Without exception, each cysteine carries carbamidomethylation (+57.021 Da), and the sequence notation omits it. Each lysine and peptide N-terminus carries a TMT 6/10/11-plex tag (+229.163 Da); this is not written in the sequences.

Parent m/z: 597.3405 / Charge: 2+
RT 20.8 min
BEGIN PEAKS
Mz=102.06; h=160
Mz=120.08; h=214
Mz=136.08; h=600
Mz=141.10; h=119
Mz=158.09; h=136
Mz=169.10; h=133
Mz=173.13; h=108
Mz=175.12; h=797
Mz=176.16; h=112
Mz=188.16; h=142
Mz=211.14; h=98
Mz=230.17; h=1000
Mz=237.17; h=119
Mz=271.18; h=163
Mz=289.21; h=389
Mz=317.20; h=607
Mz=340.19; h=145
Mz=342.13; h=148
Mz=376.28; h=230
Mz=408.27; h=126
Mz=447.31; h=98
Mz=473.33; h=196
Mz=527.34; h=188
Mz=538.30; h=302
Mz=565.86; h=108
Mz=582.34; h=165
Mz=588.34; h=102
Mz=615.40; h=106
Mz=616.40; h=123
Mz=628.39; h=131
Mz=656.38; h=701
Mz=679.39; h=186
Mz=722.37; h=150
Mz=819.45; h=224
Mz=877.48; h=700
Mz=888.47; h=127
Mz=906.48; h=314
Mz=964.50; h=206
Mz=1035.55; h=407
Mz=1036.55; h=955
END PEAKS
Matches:
* SPLEYSLR [99%]
Modifications: only the fixed ones
Elemental formula: C51[13C]4H89N12[15N]O16
Calculated mass: 1192.6655 Da
Mass error: +0.8 ppm
Explained intensity: 62%
Measured neutral mass: 1192.666 Da
Identified fragments: 230.17 -> whole tag; 175.12 -> y1+; 656.38 -> b4+; 877.48 -> y7+; 317.20 -> b1+; 136.08 -> Imm-Y; 289.21 -> a1+; 906.48 -> b6+; 538.30 -> y4+; 819.45 -> b5+; 527.34 -> b3+; 271.18 -> y2-NH3+; 102.06 -> Imm-E; 340.19 -> internal PLE; 158.09 -> y1-NH3+; 628.39 -> a4+; 888.47 -> b6-H2O+; 588.34 -> precursor-H2O++; 211.14 -> internal PL

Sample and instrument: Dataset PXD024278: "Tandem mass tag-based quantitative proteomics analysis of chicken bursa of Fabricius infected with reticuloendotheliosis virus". This sample is of Gallus gallus origin. Sample details: strain: specific-pathogen-free chicken; material: bursa of Fabricius; fraction: 5. Proteins were subjected to digestion with trypsin. Spectra were acquired by HCD fragmentation; the instrument was Q Exactive Plus.